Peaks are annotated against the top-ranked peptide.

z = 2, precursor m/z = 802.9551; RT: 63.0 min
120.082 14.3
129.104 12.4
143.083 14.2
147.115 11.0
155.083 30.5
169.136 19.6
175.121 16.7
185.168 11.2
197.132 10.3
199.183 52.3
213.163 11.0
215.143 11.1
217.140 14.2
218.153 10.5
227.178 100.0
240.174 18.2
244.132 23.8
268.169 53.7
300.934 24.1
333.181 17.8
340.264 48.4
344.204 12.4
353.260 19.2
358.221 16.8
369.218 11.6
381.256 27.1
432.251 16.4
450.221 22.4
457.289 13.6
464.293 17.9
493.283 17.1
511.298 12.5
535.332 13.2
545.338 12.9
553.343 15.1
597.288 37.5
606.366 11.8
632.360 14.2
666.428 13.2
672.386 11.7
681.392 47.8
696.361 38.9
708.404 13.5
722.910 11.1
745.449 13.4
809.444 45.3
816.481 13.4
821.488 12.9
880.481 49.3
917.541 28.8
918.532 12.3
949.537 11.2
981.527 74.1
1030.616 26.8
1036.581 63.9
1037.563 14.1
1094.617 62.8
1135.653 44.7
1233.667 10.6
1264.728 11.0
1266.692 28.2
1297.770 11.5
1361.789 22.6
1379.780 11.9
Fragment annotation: y1 at 175.12; y4 at 450.22; y5 at 597.29; y6 at 696.36; y7 at 809.44; y8 at 880.48; y9 at 981.53; y10 at 1094.62; y12 at 1264.73; y13 at 1361.79; y13++ at 681.39; b2 at 143.08; b3 at 244.13; b6 at 511.30; y6-CH4SO at 632.36; y7-CH4SO at 745.45; y8-CH4SO at 816.48; y10-CH4SO at 1030.62; y13-CH4SO at 1297.77; y13-H2O++ at 672.39; y14-H2O++ at 722.91; b6-H2O at 493.28; b7-H2O at 606.37; internal PGI at 268.17; internal TPGI at 369.22; internal PGIL at 381.26; internal PGILTA at 553.34; Imm-F at 120.08
Candidate: AATPGILTAIVFGM(ox)AR (secure, 99%)
PTMs: oxidation on M14 | Explained intensity: 48% | Bond coverage: 11 of 15 | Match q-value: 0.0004 | Neutral mass: 1603.896 Da | Order not fixed by the main ion series: G5-I6, G13-A15
Looks chimeric with: LLLMVSQLYIVDAK (2+, m/z 803.48): y1 at 147.12; y2 at 218.15; b2 at 227.18; y3 at 333.18; b3 at 340.26; y4 at 432.25; y5 at 545.34; y6 at 708.40; y7 at 821.49; y9 at 1036.58; y10 at 1135.65; y11 at 1266.69; y12 at 1379.78

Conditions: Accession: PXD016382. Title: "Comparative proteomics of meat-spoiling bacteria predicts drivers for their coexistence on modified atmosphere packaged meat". The sample: material: bacterial cells; medium: meat simulation medium; time: exponential growth phase. Peptides were generated by digestion with trypsin. Fragmentation by HCD; spectra measured on Q Exactive HF-X.